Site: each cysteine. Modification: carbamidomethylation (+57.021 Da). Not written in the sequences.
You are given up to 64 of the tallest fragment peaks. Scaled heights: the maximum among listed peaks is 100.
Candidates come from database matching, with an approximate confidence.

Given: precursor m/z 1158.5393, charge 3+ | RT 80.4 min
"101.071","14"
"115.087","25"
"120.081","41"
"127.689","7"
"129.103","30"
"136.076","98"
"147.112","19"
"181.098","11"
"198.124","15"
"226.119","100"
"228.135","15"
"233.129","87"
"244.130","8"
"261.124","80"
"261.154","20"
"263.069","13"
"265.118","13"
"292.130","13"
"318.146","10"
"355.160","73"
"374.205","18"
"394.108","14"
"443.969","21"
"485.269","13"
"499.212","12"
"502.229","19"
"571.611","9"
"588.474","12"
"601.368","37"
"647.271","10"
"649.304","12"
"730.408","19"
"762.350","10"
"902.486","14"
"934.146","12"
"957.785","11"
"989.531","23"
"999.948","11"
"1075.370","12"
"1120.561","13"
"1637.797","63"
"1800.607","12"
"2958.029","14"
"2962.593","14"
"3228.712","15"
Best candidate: YTESGAAVM(ox)DMYQPYLPQEFFSTAEVQLNK, tentative, 55% or YTESGAAVMDM(ox)YQPYLPQEFFSTAEVQLNK, speculative, 35%
The doubt is over which residue is modified.
Peak assignments for the leading candidate: y1 (147.112), y2 (261.154), y5 (601.368), y6 (730.408), y8 (902.486), y9 (989.531), y14 (1637.797), b2 (265.118), y1-18 (129.103), y2-17 (244.130), y4-17 (485.269), internal AVM(ox) (318.146), internal PQE (355.160), internal PYL (374.205), internal M(ox)DM (394.108), internal PQEF (502.229), imm. Q (101.071), imm. F (120.081), imm. Y (136.076)

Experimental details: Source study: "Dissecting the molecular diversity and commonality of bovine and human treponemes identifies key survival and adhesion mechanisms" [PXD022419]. Conditions of this sample: material: cell pellet. enzyme=trypsin. Acquisition instrument: Q Exactive.